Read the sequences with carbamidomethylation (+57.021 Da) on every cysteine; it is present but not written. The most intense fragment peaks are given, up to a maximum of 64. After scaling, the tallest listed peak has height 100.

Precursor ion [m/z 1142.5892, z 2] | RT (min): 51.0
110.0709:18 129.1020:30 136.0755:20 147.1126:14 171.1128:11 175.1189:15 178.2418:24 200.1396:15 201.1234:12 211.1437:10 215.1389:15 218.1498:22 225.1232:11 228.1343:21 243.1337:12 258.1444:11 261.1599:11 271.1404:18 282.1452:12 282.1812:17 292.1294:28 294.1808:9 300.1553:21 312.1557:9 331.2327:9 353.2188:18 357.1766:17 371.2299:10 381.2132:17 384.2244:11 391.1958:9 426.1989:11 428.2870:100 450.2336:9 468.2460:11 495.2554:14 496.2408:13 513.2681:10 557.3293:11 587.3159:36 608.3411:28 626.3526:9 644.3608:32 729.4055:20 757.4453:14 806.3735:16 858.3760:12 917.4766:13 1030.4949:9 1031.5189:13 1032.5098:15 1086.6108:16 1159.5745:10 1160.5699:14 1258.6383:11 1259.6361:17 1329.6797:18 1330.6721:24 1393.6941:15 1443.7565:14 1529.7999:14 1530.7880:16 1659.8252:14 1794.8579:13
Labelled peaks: 147.1126 = y1 | 218.1498 = y2 | 331.2327 = y3 | 428.2870 = y4 | 557.3293 = y5 | 644.3608 = y6 | 757.4453 = y7 | 917.4766 = y8 | 1031.5189 = y9 | 1159.5745 = y10 | 1258.6383 = y11 | 1329.6797 = y12 | 1529.7999 = y14 | 243.1337 = b2 | 300.1553 = b3 | 513.2681 = b5 | 626.3526 = b6 | 129.1020 = y1-H2O | 200.1396 = y2-H2O | 201.1234 = y2-NH3 | 225.1232 = b2-H2O | 282.1452 = b3-H2O | 381.2132 = b4-H2O | 495.2554 = b5-H2O | 496.2408 = b5-NH3 | 608.3411 = b6-H2O | 215.1389 = a2 | 171.1128 = int(IG) | 211.1437 = int(PL) | 228.1343 = int(NL) | 271.1404 = int(GVN) | 282.1812 = int(PLA) | 357.1766 = int(NLE) | 371.2299 = int(SLAV) | 384.2244 = int(IGVN) | 1160.5699 = y10 isotope | 1330.6721 = y12 isotope
Matches:
1. EIGVNLESLAVQNCISEPLAK (90%)
PTMs: only the fixed ones | Molecular formula: C98H166N26O34S | Error: -6.2 ppm | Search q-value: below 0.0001 | Measured neutral mass: 2283.164 Da

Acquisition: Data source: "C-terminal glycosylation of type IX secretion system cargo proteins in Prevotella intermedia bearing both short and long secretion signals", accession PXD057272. Taxonomy: Prevotella intermedia ATCC 25611 = DSM 20706. Recorded for this sample: strain: ATCC 25611; medium: brain-heart infusion and tryptic soy broth with hemin, vitamin K and cysteine; time: 24 h growth. Proteins were subjected to digestion with trypsin. The data come from Orbitrap Fusion Lumos.